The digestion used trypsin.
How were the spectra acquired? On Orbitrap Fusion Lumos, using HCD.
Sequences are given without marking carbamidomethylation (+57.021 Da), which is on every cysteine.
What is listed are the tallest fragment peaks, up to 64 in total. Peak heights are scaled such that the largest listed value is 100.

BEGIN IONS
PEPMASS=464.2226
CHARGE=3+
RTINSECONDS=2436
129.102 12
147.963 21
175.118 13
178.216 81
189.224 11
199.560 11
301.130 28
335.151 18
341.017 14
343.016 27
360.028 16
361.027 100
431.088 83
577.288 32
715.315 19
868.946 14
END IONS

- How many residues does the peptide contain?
  The peptide has 10 residues.

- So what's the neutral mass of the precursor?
  Mass (neutral) 1389.646 Da, computed as (m/z − 1.00728) × 3.

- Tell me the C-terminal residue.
  That is arginine (R).

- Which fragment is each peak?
  y(1) +R at 175.12, y(2) +C at 335.15, y(3) +K[GG] at 577.29, b(2) +YH at 301.13

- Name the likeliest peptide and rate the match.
  YHIGDEVK[GG]CR
Conf.: very high

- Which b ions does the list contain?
  b2.

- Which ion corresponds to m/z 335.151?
  m/z 335.151 corresponds to y(2), i.e. the last 2 residues (CR), charge 1+.

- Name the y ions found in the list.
  y1, y2 and y3.